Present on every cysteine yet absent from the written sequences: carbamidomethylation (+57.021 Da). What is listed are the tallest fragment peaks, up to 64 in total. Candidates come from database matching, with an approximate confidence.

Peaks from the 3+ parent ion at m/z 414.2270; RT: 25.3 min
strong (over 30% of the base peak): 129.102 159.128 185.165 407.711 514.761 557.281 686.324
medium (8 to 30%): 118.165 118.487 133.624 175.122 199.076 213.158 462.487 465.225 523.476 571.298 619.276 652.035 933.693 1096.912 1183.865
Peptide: VIVDKETGHSR
Probability correct: 99%
Other candidates: none
Calculated monoisotopic mass: 1239.6571 Da; Matched intensity: 50%; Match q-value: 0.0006; Neutral mass: 1239.659 Da; Order not fixed by the main ion series: T7-S10
Identified fragments: 185.17 = a2, 514.76 = y9++, 686.32 = y6, 407.71 = y7++, 557.28 = y5, 175.12 = y1, 571.30 = y10++, 465.23 = y8++, 213.16 = b2

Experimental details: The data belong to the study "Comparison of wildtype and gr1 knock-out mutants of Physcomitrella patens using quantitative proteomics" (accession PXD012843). The analysed material came from Physcomitrium patens. Proteins were cut into peptides with trypsin. MS instrument: Q Exactive | fragmentation: HCD.